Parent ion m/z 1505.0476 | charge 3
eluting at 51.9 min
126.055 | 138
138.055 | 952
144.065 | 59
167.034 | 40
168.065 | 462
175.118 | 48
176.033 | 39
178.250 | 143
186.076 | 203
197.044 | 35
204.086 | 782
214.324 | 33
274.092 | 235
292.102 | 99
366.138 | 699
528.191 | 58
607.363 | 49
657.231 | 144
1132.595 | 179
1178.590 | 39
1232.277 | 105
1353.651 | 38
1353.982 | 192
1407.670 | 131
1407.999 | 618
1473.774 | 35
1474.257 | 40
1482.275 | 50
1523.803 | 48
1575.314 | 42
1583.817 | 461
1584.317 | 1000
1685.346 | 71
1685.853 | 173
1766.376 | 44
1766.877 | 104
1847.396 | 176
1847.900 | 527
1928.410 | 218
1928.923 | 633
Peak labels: nothing assigned
First choice: not identified
Precursor neutral mass: 4512.121 Da

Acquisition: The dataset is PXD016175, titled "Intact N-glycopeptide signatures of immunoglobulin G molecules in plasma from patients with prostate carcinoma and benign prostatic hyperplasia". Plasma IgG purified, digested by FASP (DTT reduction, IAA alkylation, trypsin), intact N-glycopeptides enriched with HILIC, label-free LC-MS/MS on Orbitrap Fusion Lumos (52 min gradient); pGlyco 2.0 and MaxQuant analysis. Digested with trypsin. Instrument = Orbitrap Fusion Lumos; fragmentation = HCD.